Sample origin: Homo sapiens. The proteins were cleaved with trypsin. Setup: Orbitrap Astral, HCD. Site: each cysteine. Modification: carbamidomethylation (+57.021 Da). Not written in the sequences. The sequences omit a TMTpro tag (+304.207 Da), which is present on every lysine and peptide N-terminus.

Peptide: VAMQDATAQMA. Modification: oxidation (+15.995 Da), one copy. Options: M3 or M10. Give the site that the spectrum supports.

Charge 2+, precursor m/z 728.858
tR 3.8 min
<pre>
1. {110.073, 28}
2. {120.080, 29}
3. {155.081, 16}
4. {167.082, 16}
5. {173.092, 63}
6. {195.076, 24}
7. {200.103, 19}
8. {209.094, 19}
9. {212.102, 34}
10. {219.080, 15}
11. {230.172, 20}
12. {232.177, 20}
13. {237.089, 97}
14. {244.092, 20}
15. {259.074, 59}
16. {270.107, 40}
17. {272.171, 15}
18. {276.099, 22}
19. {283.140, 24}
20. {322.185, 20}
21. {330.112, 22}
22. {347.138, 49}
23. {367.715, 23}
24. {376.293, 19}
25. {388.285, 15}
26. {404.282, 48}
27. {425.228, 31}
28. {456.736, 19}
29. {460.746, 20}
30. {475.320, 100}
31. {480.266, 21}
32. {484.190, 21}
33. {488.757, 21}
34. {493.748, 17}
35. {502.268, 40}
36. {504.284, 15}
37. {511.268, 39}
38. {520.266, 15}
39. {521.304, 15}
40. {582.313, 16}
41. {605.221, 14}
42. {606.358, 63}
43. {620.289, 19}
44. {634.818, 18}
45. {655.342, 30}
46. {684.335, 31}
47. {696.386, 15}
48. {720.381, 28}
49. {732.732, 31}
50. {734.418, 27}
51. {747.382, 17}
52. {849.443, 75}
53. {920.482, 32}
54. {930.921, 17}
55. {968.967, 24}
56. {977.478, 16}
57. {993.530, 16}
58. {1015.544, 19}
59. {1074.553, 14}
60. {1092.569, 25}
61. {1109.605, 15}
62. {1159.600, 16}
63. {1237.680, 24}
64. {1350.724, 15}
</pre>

The ion evidence from y2 at 237.089, b3 at 606.358 and b5 at 849.443 matches a modified M10 and not a modification on M3. With the modification at M10, the peptide reads VAMQDATAQM[Oxidation]A.

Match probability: 99%
What each peak is: 237.089 is y2 +M[Oxidation]A; 404.282 is b1 +V; 475.320 is b2 +A; 606.358 is b3 +M; 734.418 is b4 +Q; 849.443 is b5 +D; 920.482 is b6 +A; 1092.569 is b8 +TA; 173.092 is y2-CH4SO; 219.080 is y2-H2O; 347.138 is y3-H2O; 1074.553 is b8-H2O